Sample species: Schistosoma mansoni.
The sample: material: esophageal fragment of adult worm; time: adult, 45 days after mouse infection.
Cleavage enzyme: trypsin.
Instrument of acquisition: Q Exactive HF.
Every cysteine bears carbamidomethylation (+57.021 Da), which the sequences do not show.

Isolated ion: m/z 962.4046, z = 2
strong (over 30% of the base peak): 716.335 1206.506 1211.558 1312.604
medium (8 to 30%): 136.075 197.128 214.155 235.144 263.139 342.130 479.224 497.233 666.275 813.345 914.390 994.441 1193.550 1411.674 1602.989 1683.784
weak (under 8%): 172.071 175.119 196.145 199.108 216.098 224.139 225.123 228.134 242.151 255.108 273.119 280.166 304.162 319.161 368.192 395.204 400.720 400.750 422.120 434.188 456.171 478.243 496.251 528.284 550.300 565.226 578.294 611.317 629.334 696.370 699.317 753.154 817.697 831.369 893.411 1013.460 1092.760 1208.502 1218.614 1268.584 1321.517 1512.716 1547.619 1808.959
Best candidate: VYNPEDPDYDPWEER (near certain, 99%)
Modifications: none
Calculated mass: 1922.7959 Da
Precursor mass error: -0.6 ppm
Share of listed intensity explained: 29%
Bond coverage: 7 of 14
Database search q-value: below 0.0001
From protein: Putative nucleobindin (A0A3Q0KNY1)
Organism: Schistosoma mansoni
Precursor neutral mass: 1922.795 Da
Matched peaks:
* 136.075 = Imm-Y
* 175.119 = y1
* 235.144 = a2
* 263.139 = b2
* 304.162 = y2
* 342.130 = internal PED
* 456.171 = internal NPED
* 699.317 = y5-NH3
* 716.335 = y5
* 813.345 = y6-H2O
* 831.369 = y6
* 1206.506 = y9
* 1547.619 = y12
Probable co-eluting peptide: QIGNTVTPTVTFTMDGDK (2+), giving b2 242.151, y3 319.161, y4 434.188, y5 565.226, y6 666.275, y8 914.390, y9 1013.460, y11 1211.558, y12 1312.604, y13 1411.674, y14 1512.716, y16 1683.784